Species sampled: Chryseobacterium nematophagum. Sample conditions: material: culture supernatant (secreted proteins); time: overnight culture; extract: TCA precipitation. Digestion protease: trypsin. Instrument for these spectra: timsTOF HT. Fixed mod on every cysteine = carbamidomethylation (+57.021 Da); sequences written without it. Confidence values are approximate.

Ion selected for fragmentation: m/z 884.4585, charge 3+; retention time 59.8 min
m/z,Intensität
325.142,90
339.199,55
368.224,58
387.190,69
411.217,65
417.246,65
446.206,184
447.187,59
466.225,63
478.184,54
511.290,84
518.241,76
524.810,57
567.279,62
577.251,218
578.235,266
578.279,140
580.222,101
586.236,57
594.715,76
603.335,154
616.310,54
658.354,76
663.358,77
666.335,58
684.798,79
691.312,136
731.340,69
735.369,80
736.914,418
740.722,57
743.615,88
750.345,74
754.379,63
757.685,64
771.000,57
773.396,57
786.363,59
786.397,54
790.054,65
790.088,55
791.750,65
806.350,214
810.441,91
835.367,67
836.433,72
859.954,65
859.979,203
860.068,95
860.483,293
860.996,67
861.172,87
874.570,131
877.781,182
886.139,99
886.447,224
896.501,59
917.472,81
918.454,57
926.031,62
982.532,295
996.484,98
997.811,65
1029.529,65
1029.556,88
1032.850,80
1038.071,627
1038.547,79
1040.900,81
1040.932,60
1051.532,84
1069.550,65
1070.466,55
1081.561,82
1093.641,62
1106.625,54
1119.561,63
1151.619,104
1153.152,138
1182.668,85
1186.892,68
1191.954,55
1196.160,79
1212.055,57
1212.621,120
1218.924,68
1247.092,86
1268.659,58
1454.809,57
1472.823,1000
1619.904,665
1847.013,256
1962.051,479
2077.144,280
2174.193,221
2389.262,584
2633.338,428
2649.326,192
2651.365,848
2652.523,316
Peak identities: y15 at 1472.823, prec at 2651.365, y16 at 1619.904, y21++ at 1038.071, y24 at 2389.262, y20 at 1962.051, y15++ at 736.914, y17++ M+1 at 860.483, y19 at 1847.013, y22 at 2174.193, b5 at 577.251, y17++ at 859.979, int MSQV at 446.206, y12++ at 603.335, y23++ at 1151.619, y16++ at 810.441, y21-NH3++ at 1029.556, y15-H2O at 1454.809, b4 at 478.184
Best match: MMSQVLDGAVFPGIQGGPLEHVIAGK
Chance of being right: 90%
Alternative assignments: n/a
Modifications: none
Error: -2.8 ppm
Protein match: Serine hydroxymethyltransferase (glyA, A0A3M7TFI4)
Protein positions: 250-275
Species: Chryseobacterium nematophagum
Neutral mass: 2650.354 Da
Residues the ladder does not order: G8-A9, P12-I14, Q15-K26